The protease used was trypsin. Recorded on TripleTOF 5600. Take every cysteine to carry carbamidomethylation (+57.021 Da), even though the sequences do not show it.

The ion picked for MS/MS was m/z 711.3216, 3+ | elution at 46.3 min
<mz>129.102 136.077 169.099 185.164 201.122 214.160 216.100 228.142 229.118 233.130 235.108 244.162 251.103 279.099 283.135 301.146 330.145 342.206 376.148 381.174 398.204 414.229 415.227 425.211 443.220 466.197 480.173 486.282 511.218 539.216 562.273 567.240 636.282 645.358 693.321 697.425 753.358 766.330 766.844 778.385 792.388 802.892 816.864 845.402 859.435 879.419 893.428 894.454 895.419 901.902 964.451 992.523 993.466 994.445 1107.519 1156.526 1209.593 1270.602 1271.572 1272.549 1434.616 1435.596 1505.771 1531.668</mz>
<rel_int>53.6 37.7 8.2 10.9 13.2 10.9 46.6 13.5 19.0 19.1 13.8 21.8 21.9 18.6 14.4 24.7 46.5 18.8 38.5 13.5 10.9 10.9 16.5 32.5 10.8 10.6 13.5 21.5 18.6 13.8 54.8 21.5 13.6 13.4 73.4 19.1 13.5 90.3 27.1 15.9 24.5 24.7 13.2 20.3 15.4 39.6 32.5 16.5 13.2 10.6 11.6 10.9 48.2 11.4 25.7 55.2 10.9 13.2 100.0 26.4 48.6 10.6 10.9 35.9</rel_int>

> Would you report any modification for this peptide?
No modification to report.

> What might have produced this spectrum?
TNNLGTPYDYNSVMHYSR, confident, 99%

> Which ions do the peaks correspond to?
{"136.077": "Imm-Y", "216.100": "b2+", "251.103": "int. YS", "279.099": "int. YD", "330.145": "b3+", "425.211": "y3+", "443.220": "b4+", "480.173": "int. DYNS", "539.216": "int. PYDY", "562.273": "y4+", "636.282": "y10++", "693.321": "y5+", "766.330": "y12++", "792.388": "y6+", "816.864": "y13++", "879.419": "y7+", "901.902": "y15++", "993.466": "y8+", "1156.526": "y9+", "1271.572": "y10+", "1434.616": "y11+", "1531.668": "y12+"}

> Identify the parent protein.
Metalloendopeptidase (A0A8C1IPB2), residues 314 to 331 (other genes whose proteins hold it: 3).

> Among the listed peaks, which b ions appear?
b2, b3 and b4.